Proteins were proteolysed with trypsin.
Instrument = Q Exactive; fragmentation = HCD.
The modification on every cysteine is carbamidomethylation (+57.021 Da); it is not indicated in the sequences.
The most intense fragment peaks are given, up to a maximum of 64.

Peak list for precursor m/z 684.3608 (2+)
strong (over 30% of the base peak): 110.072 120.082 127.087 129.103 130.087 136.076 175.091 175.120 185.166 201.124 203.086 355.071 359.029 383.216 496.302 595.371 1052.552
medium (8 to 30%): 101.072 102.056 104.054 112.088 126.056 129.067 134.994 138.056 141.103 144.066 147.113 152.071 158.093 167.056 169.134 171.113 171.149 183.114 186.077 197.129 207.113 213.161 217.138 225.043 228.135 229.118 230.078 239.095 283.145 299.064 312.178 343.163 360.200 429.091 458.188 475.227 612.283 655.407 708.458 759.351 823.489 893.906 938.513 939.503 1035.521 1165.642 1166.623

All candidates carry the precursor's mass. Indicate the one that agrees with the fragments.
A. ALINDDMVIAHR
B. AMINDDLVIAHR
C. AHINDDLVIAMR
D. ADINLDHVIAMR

B

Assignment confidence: firm
Peak identities: 104.054 is Imm-M | 110.072 is Imm-H | 112.088 is Imm-R-NH3 | 158.093 is y1-NH3 | 175.091 is a2 | 175.120 is y1 | 203.086 is b2 | 312.178 is y2 | 343.163 is int(IND) | 383.216 is y3 | 458.188 is int(INDD) | 496.302 is y4 | 595.371 is y5 | 708.458 is y6 | 823.489 is y7 | 938.513 is y8 | 1035.521 is y9-NH3 | 1052.552 is y9 | 1165.642 is y10